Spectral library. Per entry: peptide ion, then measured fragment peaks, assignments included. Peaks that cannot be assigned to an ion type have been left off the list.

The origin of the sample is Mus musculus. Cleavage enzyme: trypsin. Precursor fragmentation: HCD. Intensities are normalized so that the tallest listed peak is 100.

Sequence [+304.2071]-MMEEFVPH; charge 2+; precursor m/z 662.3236
110.071 30 Imm-H
120.081 43 Imm-F
138.066 2 y_1-H2O+
156.077 82 y_1+
235.119 85 y_2-H2O+
253.130 100 y_2+
259.093 3 EE internal
261.090 2 ME internal
305.214 6 tag ion
408.261 5 a_1+
436.256 17 b_1+
567.296 16 b_2+
668.344 4 a_3+
696.339 24 b_3+
797.386 11 a_4+
825.381 98 b_4+
944.456 29 a_5+
972.450 81 b_5+
1043.523 10 a_6+
1071.519 23 b_6+
ID confidence: 99%

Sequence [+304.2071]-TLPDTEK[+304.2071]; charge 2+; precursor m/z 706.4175
305.214 16 tag ion
378.267 7 a_1+
406.262 64 b_1+
443.176 2 PDTE internal
447.249 9 y_5++
451.320 26 y_1+
491.352 16 a_2+
501.335 13 b_2-H2O+
519.346 61 b_2+
562.352 2 y_2-H2O+
580.363 12 y_2+
616.398 3 b_3+
681.410 90 y_3+
697.414 14 precursor-H2O++
731.426 56 b_4+
779.410 3 y_4-NH3+
796.437 30 y_4+
832.473 5 b_5+
875.480 10 y_5-H2O+
893.490 100 y_5+
961.515 7 b_6+
1006.575 11 y_6+
ID confidence: 99%

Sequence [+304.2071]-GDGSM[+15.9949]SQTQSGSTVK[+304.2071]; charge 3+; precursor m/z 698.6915
198.087 7 SQ-H2O internal
212.103 8 QT-H2O internal
216.098 17 SQ internal
230.113 15 QT internal
299.135 9 SQT-H2O internal
317.145 9 SQT internal
362.236 8 b_1+
451.320 100 y_1+
477.263 24 b_2+
534.285 16 b_3+
550.388 54 y_2+
603.306 21 b_4-H2O+
621.317 31 b_4+
651.436 33 y_3+
704.354 11 b_5-CH4SO+
738.468 25 y_4+
768.352 47 b_5+
777.479 7 y_5-H2O+
791.386 7 b_6-CH4SO+
795.490 44 y_5+
827.387 4 a_6+
837.374 11 b_6-H2O+
855.384 26 b_6+
864.510 8 y_6-H2O+
882.522 50 y_6+
919.444 12 b_7-CH4SO+
955.448 4 a_7+
965.434 8 b_7-H2O+
983.443 28 b_7+
993.557 7 y_7-NH3+
1010.581 11 y_7+
1066.479 9 b_8-H2O+
1084.491 15 b_8+
1111.628 7 y_8+
ID confidence: 99%

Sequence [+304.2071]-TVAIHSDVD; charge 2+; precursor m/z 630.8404
110.071 100 Imm-H
203.066 3 SD internal
207.087 1 HS-H2O internal
225.098 8 HS internal
233.113 4 y_2+
251.150 3 IH internal
302.134 2 SDV internal
322.114 5 HSD-H2O internal
340.125 15 HSD internal
406.263 5 b_1+
413.760 21 b_5++
439.194 4 HSDV internal
448.270 3 b_6-H2O++
453.209 3 IHSD internal
457.275 14 b_6++
477.334 1 a_2+
505.331 12 b_2+
505.784 19 b_7-H2O++
514.789 66 b_7++
548.374 3 a_3+
554.221 5 y_5-H2O+
555.318 1 b_8-H2O++
564.323 4 b_8++
572.231 14 y_5+
576.369 66 b_3+
621.836 7 precursor-H2O++
661.458 9 a_4+
685.315 2 y_6+
689.453 86 b_4+
756.353 1 y_7+
798.520 1 a_5+
826.511 2 b_5+
ID confidence: 99%